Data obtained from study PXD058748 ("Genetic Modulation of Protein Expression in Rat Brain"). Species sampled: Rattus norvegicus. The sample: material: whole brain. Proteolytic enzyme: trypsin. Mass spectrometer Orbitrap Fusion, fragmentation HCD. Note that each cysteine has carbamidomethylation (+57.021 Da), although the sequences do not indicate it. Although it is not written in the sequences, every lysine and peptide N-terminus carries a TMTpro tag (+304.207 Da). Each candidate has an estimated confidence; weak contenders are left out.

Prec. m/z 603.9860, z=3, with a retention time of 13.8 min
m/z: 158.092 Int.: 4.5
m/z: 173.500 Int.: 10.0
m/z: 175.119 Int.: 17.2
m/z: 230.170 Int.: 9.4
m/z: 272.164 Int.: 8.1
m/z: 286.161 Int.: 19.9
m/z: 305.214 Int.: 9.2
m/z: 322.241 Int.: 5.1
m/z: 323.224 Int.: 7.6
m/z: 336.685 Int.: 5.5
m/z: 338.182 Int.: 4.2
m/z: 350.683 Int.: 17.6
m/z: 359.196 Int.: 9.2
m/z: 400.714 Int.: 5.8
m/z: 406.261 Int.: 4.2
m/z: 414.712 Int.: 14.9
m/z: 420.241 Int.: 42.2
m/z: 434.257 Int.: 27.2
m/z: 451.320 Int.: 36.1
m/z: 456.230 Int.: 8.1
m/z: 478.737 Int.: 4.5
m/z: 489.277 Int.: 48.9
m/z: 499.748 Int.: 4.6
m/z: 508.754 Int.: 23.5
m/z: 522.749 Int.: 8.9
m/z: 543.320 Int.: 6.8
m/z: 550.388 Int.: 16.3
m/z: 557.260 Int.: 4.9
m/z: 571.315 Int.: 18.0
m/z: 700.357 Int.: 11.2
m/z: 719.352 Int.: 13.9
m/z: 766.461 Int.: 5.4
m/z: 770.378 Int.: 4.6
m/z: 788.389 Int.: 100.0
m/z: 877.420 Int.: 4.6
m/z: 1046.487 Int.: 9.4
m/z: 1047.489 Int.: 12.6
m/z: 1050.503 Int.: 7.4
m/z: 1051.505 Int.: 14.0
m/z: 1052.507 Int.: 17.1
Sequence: EHEQTDSEVK
Probability: 0.99
Modified residues: only the fixed ones
Chemical formula: C64[13C]14H126N16[15N]4O28
Theoretical neutral mass: 1808.9402 Da
Mass error: -2.2 ppm
Intensity explained: 35%
Bonds covered: 7 of 9
Residues the ladder does not order: T5-D6, S7-E8
Assigned peaks: 451.320 [y1+] | 550.388 [y2+] | 766.461 [y4+] | 434.257 [b1+] | 571.315 [b2+] | 286.161 [b2++] | 700.357 [b3+] | 350.683 [b3++] | 414.712 [b4++] | 522.749 [b6++] | 456.230 [b5-H2O++] | 557.260 [b7-H2O++] | 406.261 [a1+] | 543.320 [a2+] | 305.214 [whole tag]